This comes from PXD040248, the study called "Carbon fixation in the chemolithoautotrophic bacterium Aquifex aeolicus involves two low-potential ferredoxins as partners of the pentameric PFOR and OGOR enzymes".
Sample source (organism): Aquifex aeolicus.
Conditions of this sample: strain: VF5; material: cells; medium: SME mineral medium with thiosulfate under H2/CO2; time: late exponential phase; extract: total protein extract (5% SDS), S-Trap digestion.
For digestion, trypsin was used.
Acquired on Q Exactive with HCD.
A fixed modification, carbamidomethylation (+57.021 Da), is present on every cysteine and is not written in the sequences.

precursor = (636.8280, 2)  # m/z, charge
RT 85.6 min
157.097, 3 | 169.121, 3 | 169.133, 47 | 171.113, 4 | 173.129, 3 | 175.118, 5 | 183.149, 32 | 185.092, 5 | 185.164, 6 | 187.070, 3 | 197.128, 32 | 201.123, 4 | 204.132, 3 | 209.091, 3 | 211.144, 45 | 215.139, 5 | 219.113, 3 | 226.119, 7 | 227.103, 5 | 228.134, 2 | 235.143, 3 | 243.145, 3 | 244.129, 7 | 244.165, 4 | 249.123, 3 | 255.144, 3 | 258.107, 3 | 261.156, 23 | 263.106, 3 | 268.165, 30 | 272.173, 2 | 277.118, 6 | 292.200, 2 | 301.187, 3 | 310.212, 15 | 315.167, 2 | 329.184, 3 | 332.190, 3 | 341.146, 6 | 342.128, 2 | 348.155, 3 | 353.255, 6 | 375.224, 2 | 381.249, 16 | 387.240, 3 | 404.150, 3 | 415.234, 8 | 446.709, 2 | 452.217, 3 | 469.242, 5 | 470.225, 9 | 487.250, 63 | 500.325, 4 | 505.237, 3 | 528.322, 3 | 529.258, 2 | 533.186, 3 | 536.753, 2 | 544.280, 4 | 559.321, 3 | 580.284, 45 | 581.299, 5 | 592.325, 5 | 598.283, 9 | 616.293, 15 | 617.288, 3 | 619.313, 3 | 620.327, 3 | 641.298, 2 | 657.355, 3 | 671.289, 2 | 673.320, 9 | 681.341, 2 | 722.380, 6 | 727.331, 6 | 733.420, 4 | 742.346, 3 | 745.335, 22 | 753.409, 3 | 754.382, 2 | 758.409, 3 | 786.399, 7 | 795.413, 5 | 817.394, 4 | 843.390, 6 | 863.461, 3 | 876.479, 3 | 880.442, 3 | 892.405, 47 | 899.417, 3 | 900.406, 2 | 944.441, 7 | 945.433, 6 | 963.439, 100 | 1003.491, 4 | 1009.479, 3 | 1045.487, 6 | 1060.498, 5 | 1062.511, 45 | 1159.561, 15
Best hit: LPVAFEEPENK, probability 99%
Modified residues: none
Elemental formula: C58H89N13O19
Matched intensity: 79%
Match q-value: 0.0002
From protein: 1,3 propanediol dehydrogenase (dhaT, O67218)
Taxon: Aquifex aeolicus
Precursor neutral mass: 1271.641 Da
Order not fixed by the main ion series: P8-E9, N10-K11
Fragment assignments: int PV-CO 169.133, int VA 171.113, a2 183.149, int PV 197.128, int EP-H2O 209.091, b2 211.144, int AF 219.113, int EP 227.103, y2-H2O 243.145, y2-NH3 244.129, int FE-CO 249.123, y2 261.156, int PVA 268.165, int FE 277.118, b3-H2O 292.200, b3 310.212, int PEN 341.146, int AFE 348.155, a4 353.255, b4 381.249, int PVAF 415.234, y7²⁺ 446.709, y4-H2O 469.242, y4-NH3 470.225, y4 487.250, a5 500.325, b5 528.322, int PVAFE 544.280, y10²⁺ 580.284, y5-H2O 598.283, y5 616.293, b6 657.355, int PVAFEE 673.320, y6-H2O 727.331, y6 745.335, a7 758.409, b7 786.399, y7 892.405, y8-H2O 945.433, y8 963.439, y9-NH3 1045.487, y9 1062.511, y10 1159.561